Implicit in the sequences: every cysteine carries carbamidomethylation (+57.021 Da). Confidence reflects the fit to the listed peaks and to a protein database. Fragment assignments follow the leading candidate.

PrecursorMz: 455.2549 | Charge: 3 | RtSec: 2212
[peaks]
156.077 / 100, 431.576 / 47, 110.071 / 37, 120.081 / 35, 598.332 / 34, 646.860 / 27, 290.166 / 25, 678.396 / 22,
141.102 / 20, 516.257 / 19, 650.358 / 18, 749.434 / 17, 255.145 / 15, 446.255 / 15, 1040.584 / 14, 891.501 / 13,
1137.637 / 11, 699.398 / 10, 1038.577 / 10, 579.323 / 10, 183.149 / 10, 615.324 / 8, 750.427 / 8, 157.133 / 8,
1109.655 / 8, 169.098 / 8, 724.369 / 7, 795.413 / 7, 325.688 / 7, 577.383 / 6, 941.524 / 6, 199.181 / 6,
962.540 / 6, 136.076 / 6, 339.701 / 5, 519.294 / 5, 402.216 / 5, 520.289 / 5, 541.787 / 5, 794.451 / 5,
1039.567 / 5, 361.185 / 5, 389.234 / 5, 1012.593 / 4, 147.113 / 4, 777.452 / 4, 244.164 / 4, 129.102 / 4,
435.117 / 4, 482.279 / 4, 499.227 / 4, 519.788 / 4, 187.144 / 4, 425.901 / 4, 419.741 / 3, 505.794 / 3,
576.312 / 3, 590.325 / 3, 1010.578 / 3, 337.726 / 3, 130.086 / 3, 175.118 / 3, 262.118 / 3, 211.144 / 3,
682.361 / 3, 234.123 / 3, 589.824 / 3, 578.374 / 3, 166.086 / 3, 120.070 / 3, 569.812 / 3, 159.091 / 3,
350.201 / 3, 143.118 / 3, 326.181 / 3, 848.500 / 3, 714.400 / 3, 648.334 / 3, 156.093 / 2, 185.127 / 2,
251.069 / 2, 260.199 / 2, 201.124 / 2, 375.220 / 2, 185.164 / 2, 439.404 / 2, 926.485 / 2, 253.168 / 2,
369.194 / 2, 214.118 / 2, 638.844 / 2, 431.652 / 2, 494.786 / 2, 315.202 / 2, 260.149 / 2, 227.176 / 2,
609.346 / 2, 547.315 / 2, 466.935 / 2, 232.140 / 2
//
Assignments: 156.08 is y1 +H | 255.15 is y2 +V | 402.22 is y3 +F | 516.26 is y4 +N | 615.32 is y5 +V | 714.40 is y6 +V | 926.49 is y8 +PD | 541.79 is y9²⁺ +R | 598.33 is y10²⁺ +I | 646.86 is y11²⁺ +P | 431.58 is y11³⁺ | 169.10 is b2 +AP | 650.36 is b6 | 325.69 is b6²⁺ | 749.43 is b7 +V | 375.22 is b7²⁺ | 848.50 is b8 +V | 962.54 is b9 +N | 499.23 is y4-NH3 | 589.82 is y10-NH3²⁺ | 141.10 is a2 | 183.15 is internal PI-CO | 211.14 is internal PI | 214.12 is internal VN | 234.12 is internal NF-CO | 262.12 is internal NF | 361.19 is internal VNF | 579.32 is internal PIRPD | 678.40 is internal PIRPDV | 110.07 is immonium H | 120.08 is immonium F | 590.33 is y10-NH3²⁺ M+1
Peptide matches:
1. APIRPDVVNFVH (99%)
Modified residues: none; Chemical formula: C63H98N18O16; Explained intensity: 60%; Source protein: Ribosomal protein L4 (RPL4, A0A8D3AUQ7); Residues: 39-50; Protein's organism: Scophthalmus maximus; Measured neutral mass: 1362.743 Da

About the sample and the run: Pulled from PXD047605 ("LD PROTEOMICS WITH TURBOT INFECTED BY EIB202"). The sample was obtained from Scophthalmus maximus. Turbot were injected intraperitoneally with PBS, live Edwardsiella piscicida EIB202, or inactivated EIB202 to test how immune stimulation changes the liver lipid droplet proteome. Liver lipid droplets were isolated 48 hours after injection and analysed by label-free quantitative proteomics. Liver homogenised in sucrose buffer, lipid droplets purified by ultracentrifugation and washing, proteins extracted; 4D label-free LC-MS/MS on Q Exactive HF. Recorded for this sample: material: liver lipid droplets; time: 48 hours post-injection; treatment: PBS injection (control). The digestion used trypsin. How were the spectra acquired? On Q Exactive HF, using HCD.